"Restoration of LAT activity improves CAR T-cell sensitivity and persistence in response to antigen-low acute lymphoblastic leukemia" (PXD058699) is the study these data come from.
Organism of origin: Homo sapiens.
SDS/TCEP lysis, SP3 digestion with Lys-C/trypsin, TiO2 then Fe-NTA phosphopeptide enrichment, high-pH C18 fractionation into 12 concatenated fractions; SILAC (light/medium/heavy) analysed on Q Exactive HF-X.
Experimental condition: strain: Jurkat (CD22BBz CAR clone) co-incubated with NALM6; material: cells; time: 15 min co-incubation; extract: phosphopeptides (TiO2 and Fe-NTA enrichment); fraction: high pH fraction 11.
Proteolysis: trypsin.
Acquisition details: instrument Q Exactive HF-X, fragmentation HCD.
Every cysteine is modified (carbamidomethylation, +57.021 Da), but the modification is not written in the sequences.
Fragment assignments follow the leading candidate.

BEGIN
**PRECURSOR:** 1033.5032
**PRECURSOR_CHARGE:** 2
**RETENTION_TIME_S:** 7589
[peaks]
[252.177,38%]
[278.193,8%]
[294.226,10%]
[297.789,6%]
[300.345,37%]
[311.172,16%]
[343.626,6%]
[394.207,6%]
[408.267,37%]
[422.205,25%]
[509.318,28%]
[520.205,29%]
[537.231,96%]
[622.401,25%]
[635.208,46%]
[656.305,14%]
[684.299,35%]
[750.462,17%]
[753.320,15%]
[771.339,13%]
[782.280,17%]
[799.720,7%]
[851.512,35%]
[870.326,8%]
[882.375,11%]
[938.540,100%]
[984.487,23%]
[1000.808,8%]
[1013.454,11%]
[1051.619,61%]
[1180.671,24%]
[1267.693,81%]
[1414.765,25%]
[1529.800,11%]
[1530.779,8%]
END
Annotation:
* 252.177 = y2 +AR[+6.0201]
* 408.267 = y4 +GV
* 509.318 = y5 +T
* 622.401 = y6 +L
* 750.462 = y7 +Q
* 851.512 = y8 +T
* 938.540 = y9 +S
* 1051.619 = y10 +L
* 1180.671 = y11 +E
* 1267.693 = y12 +S
* 1414.765 = y13 +F
* 1529.800 = y14 +D
* 311.172 = b3-H3PO4
* 635.208 = b5-NH3
* 782.280 = b6-NH3
Call: QIS[+79.9663]QDFSELSTQLTGVAR[+6.0201]
Estimated confidence: 0.99
Lower-ranked matches: none found
Explained intensity: 60%; Cleavages seen: 12 of 17; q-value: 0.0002; Species: Homo sapiens